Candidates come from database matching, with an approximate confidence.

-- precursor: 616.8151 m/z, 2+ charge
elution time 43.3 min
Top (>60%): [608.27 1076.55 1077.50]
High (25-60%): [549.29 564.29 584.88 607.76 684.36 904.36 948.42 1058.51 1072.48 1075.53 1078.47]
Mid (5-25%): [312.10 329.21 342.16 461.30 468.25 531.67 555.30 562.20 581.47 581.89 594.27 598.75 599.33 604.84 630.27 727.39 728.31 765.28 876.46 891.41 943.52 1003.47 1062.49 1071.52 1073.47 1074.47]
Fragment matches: 312.10 is y3-NH3, 329.21 is y3, 468.25 is b1, 549.29 is y5, 555.30 is b2, 608.27 is p-H2O++, 684.36 is b3, 765.28 is y7, 876.46 is a5, 904.36 is b5, 1058.51 is b7
Rank 1: (tmtpro)-YSEGYPGR
Match confidence: 0.99
Formula: C49[13C]7H82N12[15N]2O17 | Calculated monoisotopic mass: 1231.6158 Da | Error: -0.1 ppm | Matched intensity: 31% | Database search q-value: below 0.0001 | Taxon: Streptomyces formicae

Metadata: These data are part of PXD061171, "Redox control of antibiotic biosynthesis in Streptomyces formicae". Sampled organism(s): Streptomyces formicae. Recorded for this sample: material: whole-cell biomass; medium: SFM agar; time: 5 days growth. Digest: trypsin. Precursors were fragmented using CID; instrument: Orbitrap Eclipse. MS2 resolution: low (0.5 m/z tolerance).